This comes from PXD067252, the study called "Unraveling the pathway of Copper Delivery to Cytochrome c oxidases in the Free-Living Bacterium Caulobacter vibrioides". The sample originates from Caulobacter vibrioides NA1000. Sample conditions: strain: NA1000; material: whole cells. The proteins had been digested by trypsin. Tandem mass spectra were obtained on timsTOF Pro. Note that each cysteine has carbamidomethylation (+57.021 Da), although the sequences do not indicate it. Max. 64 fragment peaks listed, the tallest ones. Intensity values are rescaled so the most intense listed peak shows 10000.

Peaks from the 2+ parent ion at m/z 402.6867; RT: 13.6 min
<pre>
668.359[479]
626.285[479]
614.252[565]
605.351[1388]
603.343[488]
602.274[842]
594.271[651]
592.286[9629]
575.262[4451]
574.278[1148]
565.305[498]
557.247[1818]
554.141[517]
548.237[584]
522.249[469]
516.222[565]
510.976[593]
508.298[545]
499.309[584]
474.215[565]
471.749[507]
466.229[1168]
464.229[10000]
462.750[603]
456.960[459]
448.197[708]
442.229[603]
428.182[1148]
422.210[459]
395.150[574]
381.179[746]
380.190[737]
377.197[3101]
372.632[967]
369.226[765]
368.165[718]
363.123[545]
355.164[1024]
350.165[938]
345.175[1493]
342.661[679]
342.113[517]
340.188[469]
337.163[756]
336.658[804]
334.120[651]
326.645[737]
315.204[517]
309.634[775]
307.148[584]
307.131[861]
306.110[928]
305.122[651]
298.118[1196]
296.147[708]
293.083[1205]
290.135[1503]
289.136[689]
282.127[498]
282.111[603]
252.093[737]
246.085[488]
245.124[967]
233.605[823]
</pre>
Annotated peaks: 377.20 is y3, 464.23 is y4, 592.29 is y5, 345.18 is y6(2+), 428.18 is b4, 289.14 is y2-NH3, 574.28 is y5-H2O, 575.26 is y5-NH3, 336.66 is y6-NH3(2+)
Peptide call: DPQSAMR - 99%
Chemical formula: C31H53N11O12S
Error: -0.9 ppm
Share of listed intensity explained: 45%
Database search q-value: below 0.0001
Taxon: Caulobacter vibrioides
Observed mass: 803.359 Da
Order taken from the database: A5-R7